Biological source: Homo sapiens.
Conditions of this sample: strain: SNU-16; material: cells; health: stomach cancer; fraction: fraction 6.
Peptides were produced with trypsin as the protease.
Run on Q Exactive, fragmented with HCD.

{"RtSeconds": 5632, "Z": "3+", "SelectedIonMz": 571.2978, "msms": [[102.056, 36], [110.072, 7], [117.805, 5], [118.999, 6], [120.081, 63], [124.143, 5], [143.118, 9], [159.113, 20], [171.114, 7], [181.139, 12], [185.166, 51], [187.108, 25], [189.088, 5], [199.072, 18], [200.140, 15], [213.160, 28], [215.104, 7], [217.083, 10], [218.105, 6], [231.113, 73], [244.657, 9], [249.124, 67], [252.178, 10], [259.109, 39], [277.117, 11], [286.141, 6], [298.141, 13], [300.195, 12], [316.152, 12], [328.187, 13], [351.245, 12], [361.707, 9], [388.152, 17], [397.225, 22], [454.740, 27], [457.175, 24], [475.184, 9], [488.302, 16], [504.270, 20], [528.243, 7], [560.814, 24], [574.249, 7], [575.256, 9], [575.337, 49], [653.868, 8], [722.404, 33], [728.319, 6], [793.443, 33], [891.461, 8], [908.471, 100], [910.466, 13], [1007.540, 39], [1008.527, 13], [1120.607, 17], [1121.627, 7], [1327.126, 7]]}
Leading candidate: EFESVLVDAFSHVAR[Label:13C(6)] (99%)
Chemical formula: C71[13C]6H116N20O24
Precursor mass error: +2.5 ppm
Intensity explained: 82%
Source protein: Regulation of nuclear pre-mRNA domain-containing protein 1B (RPRD1B, Q9NQG5)
Location: 80-94
Taxon: Homo sapiens
Residues whose order the peaks leave open: E1-F2, S4-V5
Annotation: 181.139: y1, 252.178: y2, 351.245: y3, 488.302: y4, 244.657: y4^2, 575.337: y5, 722.404: y6, 361.707: y6^2, 793.443: y7, 397.225: y7^2, 908.471: y8, 454.740: y8^2, 1007.540: y9, 504.270: y9^2, 1120.607: y10, 560.814: y10^2, 653.868: y12^2, 277.117: b2, 259.109: b2-H2O, 388.152: b3-H2O, 475.184: b4-H2O, 574.249: b5-H2O, 102.056: a1, 249.124: a2, 143.118: internal-VA-CO, 159.113: internal-SV-CO, 171.114: internal-VA, 185.166: internal-VL-CO, 187.108: internal-SV, 189.088: internal-ES-CO, 199.072: internal-ES-H2O, 213.160: internal-VL, 215.104: internal-VD, 217.083: internal-ES, 286.141: internal-VDA, 298.141: internal-ESV-H2O, 300.195: internal-SVL, 316.152: internal-ESV, 328.187: internal-LVD, 110.072: Imm-H, 120.081: Imm-F